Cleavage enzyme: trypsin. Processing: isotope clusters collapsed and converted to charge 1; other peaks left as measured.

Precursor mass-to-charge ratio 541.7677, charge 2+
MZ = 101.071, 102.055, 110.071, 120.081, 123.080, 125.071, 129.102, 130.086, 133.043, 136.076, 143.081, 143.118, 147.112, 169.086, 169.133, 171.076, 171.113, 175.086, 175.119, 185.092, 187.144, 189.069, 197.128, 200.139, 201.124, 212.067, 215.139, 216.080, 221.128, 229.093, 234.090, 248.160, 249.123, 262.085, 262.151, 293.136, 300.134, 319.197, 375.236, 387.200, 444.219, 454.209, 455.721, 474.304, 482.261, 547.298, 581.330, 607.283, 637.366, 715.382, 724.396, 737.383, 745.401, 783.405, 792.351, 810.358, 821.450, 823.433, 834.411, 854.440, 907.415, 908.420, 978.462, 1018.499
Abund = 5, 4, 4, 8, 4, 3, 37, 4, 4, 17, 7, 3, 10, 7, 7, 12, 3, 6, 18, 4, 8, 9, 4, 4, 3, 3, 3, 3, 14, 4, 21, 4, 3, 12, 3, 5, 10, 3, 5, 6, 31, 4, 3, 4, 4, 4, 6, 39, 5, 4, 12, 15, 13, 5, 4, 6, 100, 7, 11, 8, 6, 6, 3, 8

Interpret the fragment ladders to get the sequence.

Neutral mass 1081.521 Da (precursor m/z 541.7677, 2+).

y series, read from the C-terminus, starting from water plus a proton (19.018):
y1 175.119: +156.101 = R
y2 262.151: +87.032 = S
y3 375.236: +113.085 = L/I
y4 474.304: +99.068 = V
y5 637.366: +163.062 = Y
y6 724.396: +87.030 = S
y7 821.450: +97.054 = P
Whole peptide (MH+) minus the last y ion: 261.08 = possibly C(+57.02) + T, or M(+15.99) + N

Beginning at a proton (1.007), read the b ions from the N-terminus:
b2 262.085: +261.078 = possibly C(+57.02) + T, or M(+15.99) + N
b 908.420: +646.335 = an unresolved gap
(MH+ - H2O) less the final b ion: 156.10 = R

From these steps alone: (261.078 Da)PSYVLSR. Each L may be isoleucine.

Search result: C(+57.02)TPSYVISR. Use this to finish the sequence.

C(+57.02)T weighs 261.078, for the gap of 261.078.
Whole peptide: calculated 1081.523 Da, measured 1081.521.

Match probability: 99%
Fragment assignments:
m/z 821.45: y7
m/z 234.09: a2
m/z 175.12: y1
m/z 136.08: immonium Y
m/z 262.09: b2
m/z 724.40: y6
m/z 908.42: b8
m/z 637.37: y5
m/z 375.24: y3
m/z 474.30: y4
m/z 133.04: a1
m/z 262.15: y2